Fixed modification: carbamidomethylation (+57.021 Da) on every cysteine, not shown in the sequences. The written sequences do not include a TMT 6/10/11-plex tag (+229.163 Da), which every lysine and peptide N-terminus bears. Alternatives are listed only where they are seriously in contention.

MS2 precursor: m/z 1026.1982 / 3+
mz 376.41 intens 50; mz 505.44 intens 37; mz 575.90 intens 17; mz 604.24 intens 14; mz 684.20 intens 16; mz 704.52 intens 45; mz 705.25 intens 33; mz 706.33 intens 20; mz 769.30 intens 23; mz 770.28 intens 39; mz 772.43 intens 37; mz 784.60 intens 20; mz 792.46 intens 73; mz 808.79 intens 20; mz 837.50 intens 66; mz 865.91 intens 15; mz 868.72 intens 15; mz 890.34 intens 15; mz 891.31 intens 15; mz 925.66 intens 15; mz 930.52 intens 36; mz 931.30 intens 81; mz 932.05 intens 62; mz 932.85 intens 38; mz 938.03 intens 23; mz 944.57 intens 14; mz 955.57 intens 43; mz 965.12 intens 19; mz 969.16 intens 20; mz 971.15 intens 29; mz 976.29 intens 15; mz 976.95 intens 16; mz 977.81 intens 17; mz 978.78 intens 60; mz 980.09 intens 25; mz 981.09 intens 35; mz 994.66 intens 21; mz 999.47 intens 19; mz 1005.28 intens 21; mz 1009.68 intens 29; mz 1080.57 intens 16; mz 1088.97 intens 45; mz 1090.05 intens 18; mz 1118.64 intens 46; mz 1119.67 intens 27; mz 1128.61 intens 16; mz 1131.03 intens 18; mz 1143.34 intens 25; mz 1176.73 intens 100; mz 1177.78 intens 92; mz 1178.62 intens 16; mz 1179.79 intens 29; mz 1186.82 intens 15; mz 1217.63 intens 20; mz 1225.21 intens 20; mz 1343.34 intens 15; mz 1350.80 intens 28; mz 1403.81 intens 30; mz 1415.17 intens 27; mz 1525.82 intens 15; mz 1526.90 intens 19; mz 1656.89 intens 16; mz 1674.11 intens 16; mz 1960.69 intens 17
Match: YVLVGEASGAPESALGEVYYSEAEK [99%]
Modified residues: only the fixed ones
Elemental formula: C133[13C]8H216N28[15N]2O46
Theoretical neutral mass: 3075.5694 Da
Mass error: +1.1 ppm
Bonds covered: 11 of 24
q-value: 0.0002
Protein match: Coagulation factor 5/8 type domain protein (PAPYR_1279, A0ABQ8USK9)
Position in protein: 490-514
Organism: Paratrimastix pyriformis
Neutral mass: 3075.573 Da
Labelled peaks: {"1176.73": "b10", "1177.78": "b10 iso1", "792.46": "y5", "837.50": "b15(2+)", "376.41": "y1", "1118.64": "y7", "704.52": "b4", "955.57": "y6", "505.44": "y2", "930.52": "b17(2+)", "1403.81": "y10", "971.15": "b18-H2O(2+)", "1119.67": "y7 iso1", "1143.34": "b20(2+)", "980.09": "b18(2+)", "1217.63": "y8", "977.81": "y16-H2O(2+)", "1656.89": "y13-H2O", "1674.11": "b15", "1186.82": "b21(2+)", "865.91": "b16(2+)"}

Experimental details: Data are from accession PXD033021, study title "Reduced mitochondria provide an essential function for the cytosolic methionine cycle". The sample was prepared from Paratrimastix pyriformis. The sample: material: cells; tmt channels: differential centrifugation subcellular fractions (LOPIT). For digestion, trypsin was used. Precursors were fragmented using CID; instrument: Orbitrap Fusion. Fragment m/z values are accurate only to about 0.5.